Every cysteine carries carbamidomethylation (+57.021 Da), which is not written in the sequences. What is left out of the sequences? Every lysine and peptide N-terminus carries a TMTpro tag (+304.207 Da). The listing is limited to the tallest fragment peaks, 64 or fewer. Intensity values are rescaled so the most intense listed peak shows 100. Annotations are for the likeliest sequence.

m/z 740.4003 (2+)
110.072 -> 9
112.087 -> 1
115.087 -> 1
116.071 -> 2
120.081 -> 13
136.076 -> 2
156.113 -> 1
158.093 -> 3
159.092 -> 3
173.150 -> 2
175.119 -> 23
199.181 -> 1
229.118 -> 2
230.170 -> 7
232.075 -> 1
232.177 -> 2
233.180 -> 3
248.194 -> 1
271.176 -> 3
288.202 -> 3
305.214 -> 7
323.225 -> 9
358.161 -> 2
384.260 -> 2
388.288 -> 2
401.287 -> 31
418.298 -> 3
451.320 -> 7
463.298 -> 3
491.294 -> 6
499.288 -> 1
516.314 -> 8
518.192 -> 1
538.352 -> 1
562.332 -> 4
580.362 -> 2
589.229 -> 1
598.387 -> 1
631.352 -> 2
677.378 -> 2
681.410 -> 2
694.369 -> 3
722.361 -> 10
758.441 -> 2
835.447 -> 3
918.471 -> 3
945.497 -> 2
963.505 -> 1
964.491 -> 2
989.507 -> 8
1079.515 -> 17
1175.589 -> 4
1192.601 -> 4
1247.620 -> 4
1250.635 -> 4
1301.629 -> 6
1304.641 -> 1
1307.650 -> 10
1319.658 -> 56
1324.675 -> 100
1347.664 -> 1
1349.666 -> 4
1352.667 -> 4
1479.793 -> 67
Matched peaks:
175.119	y1 +R
288.202	y2 +L
401.287	y3 +L
516.314	y4 +D
758.441	y6 +IE
918.471	y7 +C
989.507	y8 +A
491.294	b1 +W
562.332	b2 +A
722.361	b3 +C
835.447	b4 +I
964.491	b5 +E
1079.515	b6 +D
1192.601	b7 +L
158.093	y1-NH3
271.176	y2-NH3
384.260	y3-NH3
499.288	y4-NH3
463.298	a1
694.369	a3
1479.793	prec
358.161	int. IED
518.192	int. CIED
112.087	immonium R-NH3
159.092	immonium W
305.214	tag ion
Sequences that fit:
1. WACIEDLLR: 99%
Modified residues: only the fixed ones
Chemical formula: C60[13C]7H107N15[15N]2O18S
Cleavages seen: 8 of 8
Source protein: Small ribosomal subunit protein mS39 (PTCD3, A0A9F2WE65)
Location: 356-364
Species: Python bivittatus
Observed mass: 1478.786 Da
Stretches of unproven order: none

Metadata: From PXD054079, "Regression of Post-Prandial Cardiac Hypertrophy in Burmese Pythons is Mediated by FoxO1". The specimen is from Python bivittatus. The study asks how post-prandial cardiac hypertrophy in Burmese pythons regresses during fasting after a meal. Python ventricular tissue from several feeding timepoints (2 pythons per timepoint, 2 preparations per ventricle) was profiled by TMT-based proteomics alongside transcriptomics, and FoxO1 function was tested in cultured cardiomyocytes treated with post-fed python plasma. Recorded for this sample: material: heart ventricle tissue; mixed: pooled feeding timepoints (TMT multiplex). The protease used was trypsin. These spectra were measured on Q Exactive HF-X. Fragment m/z values are singly charged equivalents where a charge could be assigned, and as recorded otherwise.